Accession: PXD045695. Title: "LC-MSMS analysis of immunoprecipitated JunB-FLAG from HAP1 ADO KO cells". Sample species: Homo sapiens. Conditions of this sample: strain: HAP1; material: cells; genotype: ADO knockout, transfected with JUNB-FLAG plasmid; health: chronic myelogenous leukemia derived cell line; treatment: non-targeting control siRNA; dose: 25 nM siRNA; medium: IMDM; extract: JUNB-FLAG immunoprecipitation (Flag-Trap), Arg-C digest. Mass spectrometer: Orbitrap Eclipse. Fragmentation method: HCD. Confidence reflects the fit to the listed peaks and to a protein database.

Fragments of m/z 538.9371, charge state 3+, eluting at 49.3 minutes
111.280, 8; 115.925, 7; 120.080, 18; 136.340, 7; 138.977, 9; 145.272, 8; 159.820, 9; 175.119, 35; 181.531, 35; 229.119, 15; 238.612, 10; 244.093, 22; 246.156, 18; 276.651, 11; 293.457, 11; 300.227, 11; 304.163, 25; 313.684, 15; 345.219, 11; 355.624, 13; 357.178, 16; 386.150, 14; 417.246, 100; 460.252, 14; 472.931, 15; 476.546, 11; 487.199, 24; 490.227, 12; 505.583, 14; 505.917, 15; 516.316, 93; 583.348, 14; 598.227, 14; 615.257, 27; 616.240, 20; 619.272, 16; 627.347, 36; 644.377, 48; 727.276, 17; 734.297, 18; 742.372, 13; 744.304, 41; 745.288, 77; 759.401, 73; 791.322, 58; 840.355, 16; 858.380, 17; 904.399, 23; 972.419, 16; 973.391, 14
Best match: LLQDLQLGDEEDAR (firm, 99%)
PTMs: none
Elemental formula: C67H111N19O27
Theoretical neutral mass: 1613.7897 Da
Precursor mass error: -0.1 ppm
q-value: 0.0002
Taxon: Homo sapiens
Neutral mass: 1613.789 Da
Residues whose order the peaks leave open: L1-L5, E11-D12
Annotated peaks: 175.12: y1, 246.16: y2, 490.23: y4, 583.35: b5, 619.27: y5, 734.30: y6, 791.32: y7, 904.40: y8
Likely co-fragmented peptide: TPC(cam)QQELDQVLER (3+, m/z 539.26): 304.16: y2, 417.25: y3, 487.20: b4, 516.32: y4, 615.26: b5, 644.38: y5, 744.30: b6, 759.40: y6